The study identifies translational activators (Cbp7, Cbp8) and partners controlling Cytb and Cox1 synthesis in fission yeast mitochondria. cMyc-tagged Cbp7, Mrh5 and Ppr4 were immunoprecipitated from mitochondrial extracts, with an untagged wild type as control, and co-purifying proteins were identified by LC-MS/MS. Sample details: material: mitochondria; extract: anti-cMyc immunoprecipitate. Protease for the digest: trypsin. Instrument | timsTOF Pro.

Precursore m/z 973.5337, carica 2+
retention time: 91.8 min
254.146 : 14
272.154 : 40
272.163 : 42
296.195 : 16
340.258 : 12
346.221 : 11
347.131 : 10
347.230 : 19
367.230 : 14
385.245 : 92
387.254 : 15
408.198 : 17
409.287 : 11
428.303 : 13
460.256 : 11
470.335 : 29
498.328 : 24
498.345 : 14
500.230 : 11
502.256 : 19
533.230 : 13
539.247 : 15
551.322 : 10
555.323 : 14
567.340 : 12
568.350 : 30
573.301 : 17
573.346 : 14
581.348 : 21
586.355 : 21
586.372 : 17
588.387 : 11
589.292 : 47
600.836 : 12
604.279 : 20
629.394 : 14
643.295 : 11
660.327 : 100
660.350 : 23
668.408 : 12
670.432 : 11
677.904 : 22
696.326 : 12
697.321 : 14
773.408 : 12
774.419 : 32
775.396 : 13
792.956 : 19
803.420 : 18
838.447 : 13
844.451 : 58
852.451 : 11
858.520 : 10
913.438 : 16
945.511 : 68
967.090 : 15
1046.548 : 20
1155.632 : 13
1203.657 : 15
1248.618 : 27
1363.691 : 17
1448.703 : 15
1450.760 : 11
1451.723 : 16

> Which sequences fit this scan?
ASLLLSLDSTTAIAEDIGR
ID confidence: very high, 99%

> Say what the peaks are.
254.146 b3-H2O+
272.163 b3+
340.258 int. LLL
367.230 b4-H2O+
385.245 b4+
460.256 y4+
470.335 a5+
498.328 b5+
567.340 b6-H2O+
589.292 y5+
643.295 y6-NH3+
660.327 y6+
773.408 y7+
844.451 y8+
945.511 y9+
1046.548 y10+
1155.632 b12-H2O+
1248.618 y12+
1448.703 y14+

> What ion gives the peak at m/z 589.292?
For m/z 589.292, the assignment is y5+: the last 5 residues (EDIGR), charge 1+.

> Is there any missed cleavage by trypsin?
None were missed.

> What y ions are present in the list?
y4, y5, y6, y7, y8, y9, y10, y12 and y14.